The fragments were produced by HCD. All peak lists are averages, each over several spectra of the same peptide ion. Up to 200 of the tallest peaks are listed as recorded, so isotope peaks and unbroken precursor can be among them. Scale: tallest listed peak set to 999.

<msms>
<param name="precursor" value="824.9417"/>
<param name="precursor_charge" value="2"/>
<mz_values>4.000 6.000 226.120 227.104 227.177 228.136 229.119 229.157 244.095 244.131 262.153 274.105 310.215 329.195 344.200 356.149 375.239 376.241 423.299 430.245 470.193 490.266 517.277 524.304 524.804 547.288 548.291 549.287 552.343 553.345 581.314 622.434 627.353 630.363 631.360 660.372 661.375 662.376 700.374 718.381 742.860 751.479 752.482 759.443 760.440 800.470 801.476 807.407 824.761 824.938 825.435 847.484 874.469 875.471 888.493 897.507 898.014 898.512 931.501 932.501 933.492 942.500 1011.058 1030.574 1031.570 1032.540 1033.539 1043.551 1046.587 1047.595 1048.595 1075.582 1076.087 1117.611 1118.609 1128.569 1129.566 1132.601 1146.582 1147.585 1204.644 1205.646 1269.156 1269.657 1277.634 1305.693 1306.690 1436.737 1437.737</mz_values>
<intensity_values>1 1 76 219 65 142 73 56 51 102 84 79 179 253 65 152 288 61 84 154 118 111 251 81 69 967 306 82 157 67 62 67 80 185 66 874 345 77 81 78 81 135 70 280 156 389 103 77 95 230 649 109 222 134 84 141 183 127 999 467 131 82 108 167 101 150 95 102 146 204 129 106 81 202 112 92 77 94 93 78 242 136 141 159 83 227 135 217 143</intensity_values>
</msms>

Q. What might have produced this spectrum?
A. IVMTSSVMGLISTPGR (99%)

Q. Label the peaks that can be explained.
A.
y3: 329.195
b3: 344.200
y4: 430.245
y5: 517.277
y6: 630.363
y6+i: 631.360
b7-H2O: 700.374
b7: 718.381
y8: 800.470
y8+i: 801.476
precursor^2: 824.938
y9: 931.501
y9+i: 932.501
y9+2i: 933.492
y10: 1030.574
y10+i: 1031.570
y11: 1117.611
y11+i: 1118.609
b11: 1132.601
y12: 1204.644
y12+i: 1205.646
y13: 1305.693
y13+i: 1306.690
y14: 1436.737
y14+i: 1437.737

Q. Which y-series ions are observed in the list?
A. y3, y4, y5, y6, y8, y9, y10, y11, y12, y13 and y14.

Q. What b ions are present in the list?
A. b3, b7 and b11.

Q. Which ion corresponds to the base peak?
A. At m/z 931.501: y9, corresponding to the last 9 residues (MGLISTPGR), charge 1+.

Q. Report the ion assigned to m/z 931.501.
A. m/z 931.501 is identified as y9, representing the last 9 residues (MGLISTPGR), charge 1+.